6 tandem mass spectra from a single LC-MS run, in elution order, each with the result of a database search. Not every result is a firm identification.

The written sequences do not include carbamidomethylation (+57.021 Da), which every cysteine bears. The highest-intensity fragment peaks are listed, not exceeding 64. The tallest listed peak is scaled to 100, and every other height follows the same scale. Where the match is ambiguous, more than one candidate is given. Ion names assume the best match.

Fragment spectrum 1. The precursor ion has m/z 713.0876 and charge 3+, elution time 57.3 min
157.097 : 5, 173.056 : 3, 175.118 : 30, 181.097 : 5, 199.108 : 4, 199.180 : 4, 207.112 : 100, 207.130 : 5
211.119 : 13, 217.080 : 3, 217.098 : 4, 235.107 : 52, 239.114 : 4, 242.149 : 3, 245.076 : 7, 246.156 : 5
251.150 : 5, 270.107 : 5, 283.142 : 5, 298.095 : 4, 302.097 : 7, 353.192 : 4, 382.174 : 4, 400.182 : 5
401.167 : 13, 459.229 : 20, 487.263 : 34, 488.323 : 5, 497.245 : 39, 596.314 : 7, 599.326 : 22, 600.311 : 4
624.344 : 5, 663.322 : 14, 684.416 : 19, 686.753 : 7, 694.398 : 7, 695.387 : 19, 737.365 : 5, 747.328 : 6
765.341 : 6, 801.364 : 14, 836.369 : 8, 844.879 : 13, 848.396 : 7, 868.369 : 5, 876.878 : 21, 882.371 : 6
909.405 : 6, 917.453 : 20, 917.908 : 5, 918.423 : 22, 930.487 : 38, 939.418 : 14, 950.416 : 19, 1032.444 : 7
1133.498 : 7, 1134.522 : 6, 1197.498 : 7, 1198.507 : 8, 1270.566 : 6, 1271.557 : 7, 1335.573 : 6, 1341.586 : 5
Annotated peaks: none made
Top hit: no reliable match

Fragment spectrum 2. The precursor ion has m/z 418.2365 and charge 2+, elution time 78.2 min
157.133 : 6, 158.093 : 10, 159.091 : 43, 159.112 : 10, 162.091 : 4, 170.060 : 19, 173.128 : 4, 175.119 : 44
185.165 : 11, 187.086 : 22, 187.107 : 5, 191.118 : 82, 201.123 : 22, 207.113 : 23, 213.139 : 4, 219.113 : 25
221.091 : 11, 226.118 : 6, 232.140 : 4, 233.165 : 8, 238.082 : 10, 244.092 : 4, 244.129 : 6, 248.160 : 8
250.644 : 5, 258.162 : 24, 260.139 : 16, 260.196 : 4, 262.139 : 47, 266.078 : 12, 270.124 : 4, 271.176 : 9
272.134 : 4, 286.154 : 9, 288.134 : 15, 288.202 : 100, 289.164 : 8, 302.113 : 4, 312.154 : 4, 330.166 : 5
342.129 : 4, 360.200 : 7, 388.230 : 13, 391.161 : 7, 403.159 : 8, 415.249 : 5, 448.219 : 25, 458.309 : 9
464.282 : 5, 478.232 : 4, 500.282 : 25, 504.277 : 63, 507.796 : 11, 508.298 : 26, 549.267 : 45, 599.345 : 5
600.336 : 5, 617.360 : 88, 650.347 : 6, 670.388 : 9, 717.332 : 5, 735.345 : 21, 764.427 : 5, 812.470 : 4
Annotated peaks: 175.119 y(1) +R, 288.202 y(2) +I, 504.277 y(4) +SE, 617.360 y(5) +L, 764.427 y(6) +F, 219.113 b(2) +AF, 158.093 y(1)-NH3, 271.176 y(2)-NH3, 244.129 y(4)-NH3^2, 599.345 y(5)-H2O, 600.336 y(5)-NH3, 191.118 a(2), 173.128 int LS-CO, 201.123 int LS, 312.154 int LSE-H2O, 330.166 int LSE
Top hit: AFLSEIR
Confidence in the match: 0.85
Other possibilities: nothing close

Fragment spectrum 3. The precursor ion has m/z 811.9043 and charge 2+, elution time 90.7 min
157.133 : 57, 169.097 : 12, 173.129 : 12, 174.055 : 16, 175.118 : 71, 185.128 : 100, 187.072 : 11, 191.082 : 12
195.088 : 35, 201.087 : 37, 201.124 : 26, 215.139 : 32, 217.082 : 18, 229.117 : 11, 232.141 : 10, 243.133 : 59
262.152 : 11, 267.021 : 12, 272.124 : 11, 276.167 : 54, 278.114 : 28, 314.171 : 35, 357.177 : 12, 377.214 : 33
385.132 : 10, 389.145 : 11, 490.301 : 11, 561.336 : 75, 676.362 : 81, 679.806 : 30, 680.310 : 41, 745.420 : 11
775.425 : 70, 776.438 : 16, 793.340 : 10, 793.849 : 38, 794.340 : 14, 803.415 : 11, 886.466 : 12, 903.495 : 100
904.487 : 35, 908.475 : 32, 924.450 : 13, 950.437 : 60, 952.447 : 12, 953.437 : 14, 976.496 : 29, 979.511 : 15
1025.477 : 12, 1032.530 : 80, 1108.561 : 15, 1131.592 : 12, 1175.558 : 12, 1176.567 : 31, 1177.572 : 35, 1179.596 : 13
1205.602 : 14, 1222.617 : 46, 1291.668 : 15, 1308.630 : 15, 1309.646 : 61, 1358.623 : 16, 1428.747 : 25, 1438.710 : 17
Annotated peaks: none made
Top hit: no peptide assigned

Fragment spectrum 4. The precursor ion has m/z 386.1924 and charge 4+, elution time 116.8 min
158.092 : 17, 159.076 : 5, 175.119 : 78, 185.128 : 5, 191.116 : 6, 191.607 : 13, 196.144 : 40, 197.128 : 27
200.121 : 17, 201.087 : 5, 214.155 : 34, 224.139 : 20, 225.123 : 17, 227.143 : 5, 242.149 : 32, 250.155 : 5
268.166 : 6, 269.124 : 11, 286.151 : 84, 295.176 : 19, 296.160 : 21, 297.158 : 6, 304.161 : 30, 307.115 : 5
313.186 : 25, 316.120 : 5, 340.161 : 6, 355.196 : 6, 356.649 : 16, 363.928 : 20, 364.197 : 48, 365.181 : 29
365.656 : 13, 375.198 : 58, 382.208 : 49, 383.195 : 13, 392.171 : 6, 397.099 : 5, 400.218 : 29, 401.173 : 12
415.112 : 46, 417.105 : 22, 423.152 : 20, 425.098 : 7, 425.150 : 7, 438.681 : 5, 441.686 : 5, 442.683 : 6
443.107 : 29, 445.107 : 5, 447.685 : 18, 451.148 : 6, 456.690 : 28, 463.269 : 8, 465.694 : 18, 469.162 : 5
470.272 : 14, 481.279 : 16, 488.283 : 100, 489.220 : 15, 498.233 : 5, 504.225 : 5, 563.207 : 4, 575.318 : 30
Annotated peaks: none made
Top hit: none found

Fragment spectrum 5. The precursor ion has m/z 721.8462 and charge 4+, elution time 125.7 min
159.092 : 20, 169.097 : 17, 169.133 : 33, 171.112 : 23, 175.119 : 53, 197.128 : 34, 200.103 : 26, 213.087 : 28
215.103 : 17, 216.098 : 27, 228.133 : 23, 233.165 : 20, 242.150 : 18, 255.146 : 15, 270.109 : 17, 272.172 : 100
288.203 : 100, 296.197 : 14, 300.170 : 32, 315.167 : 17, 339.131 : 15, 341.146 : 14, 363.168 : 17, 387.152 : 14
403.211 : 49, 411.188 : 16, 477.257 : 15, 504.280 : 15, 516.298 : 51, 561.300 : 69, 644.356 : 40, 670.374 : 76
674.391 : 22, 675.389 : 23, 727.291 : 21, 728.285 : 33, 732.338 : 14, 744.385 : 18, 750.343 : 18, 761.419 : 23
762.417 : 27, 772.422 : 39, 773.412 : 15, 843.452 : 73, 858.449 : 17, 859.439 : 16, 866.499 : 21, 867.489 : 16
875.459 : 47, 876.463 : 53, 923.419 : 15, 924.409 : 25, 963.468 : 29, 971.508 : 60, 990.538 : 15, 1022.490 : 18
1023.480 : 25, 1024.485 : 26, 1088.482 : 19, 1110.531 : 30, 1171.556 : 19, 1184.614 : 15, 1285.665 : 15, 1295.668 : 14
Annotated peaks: none made
Top hit: no confident match

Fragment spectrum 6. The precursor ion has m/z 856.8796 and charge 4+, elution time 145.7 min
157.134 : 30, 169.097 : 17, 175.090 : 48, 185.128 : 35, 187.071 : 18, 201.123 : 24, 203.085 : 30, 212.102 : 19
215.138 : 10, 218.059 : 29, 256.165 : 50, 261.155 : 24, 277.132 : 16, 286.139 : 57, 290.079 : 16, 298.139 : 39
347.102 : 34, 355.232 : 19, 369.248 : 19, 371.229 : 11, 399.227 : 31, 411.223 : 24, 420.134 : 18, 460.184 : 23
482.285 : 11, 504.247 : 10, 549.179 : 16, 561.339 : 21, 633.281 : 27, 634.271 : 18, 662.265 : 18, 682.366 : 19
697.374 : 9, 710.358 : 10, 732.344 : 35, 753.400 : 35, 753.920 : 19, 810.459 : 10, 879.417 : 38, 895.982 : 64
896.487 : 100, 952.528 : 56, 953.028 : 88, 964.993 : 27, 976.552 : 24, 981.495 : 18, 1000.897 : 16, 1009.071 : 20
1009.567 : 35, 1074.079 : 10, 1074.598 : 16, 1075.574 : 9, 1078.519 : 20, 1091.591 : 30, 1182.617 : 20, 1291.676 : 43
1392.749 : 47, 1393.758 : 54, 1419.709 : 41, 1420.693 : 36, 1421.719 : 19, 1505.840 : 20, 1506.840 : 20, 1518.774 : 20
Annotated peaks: none made
Top hit: none found
A peptide near this m/z would explain some peaks: AMGCEIIGDIITSLDTSARPFVAK, 3+, precursor 855.77. Ions: 203.085 b(2), 420.134 b(4), 549.179 b(5), 561.339 y(5), 662.265 b(6), 976.552 y(9), 1091.591 y(10), 1392.749 y(13), 1505.840 y(14)

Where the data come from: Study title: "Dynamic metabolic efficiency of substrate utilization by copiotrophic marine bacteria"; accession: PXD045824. The study's record names Alteromonas macleodii and Ruegeria pomeroyi DSS-3. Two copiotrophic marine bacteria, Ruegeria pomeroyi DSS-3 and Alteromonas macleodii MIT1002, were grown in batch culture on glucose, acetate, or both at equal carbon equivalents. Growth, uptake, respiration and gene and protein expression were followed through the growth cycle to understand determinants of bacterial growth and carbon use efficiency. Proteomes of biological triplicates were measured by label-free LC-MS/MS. The protein sample was treated with trypsin for digestion. The mass spectrometer was Orbitrap Fusion.